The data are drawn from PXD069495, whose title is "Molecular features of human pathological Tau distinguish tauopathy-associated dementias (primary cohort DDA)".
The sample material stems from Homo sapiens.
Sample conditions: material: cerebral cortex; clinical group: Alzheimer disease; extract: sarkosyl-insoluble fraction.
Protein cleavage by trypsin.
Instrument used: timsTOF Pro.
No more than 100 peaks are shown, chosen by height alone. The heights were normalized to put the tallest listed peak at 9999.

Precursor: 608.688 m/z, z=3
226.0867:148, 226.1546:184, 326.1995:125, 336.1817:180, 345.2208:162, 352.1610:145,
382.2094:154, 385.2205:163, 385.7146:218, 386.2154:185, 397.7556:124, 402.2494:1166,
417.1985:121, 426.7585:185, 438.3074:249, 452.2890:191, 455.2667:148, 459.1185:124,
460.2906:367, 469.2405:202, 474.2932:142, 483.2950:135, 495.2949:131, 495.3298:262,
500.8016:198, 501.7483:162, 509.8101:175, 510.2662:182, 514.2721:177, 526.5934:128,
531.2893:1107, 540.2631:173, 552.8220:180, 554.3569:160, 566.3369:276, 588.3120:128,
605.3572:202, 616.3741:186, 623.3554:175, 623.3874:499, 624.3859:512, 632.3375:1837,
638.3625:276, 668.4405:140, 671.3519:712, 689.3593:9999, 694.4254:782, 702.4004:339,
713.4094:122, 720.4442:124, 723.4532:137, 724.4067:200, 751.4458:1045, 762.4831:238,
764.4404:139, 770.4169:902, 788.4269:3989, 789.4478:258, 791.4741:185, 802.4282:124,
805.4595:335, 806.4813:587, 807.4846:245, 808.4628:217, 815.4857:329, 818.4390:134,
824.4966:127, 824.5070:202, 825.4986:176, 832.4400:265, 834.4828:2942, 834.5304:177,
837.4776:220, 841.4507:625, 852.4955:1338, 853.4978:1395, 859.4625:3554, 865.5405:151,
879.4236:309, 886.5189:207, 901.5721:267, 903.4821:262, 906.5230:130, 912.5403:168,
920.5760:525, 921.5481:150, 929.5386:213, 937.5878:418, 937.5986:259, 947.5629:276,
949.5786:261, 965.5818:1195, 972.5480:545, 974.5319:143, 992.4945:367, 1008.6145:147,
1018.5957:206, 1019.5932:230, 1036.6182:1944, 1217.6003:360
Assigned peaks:
345.2208,y3
402.2494,y4
531.2893,y5
632.3375,y6
689.3593,y7
788.4269,y8
859.4625,y9
972.5480,y10
226.1546,b2
438.3074,b4
495.3298,b5
623.3874,b6
694.4254,b7
751.4458,b8
852.4955,b9
965.5818,b10
483.2950,b10 2+
1036.6182,b11
385.2205,y4-NH3
671.3519,y7-H2O
336.1817,y7-H2O 2+
770.4169,y8-H2O
385.7146,y8-H2O 2+
841.4507,y9-H2O
834.4828,b9-H2O
947.5629,b10-H2O
474.2932,b10-H2O 2+
1018.5957,b11-H2O
1019.5932,b11-NH3
509.8101,b11-H2O 2+
723.4532,a8
824.4966,a9
937.5878,a10
1008.6145,a11
495.2949,internal-PVLGQ
386.2154,y8-H2O 2+ iso1
853.4978,b9 iso1
Peptide candidates:
1) KPVLGQAGTLAVGTEGGLR: 99%
Formula: C79H138N24O25
Monoisotopic mass: 1823.0265 Da
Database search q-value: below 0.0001
From protein: Alpha-mannosidase 2C1 (MAN2C1, Q9NTJ4)
Protein's organism: Homo sapiens
Measured neutral mass: 1823.042 Da
Residues whose order the peaks leave open: K1-P2, V3-L4, G17-R19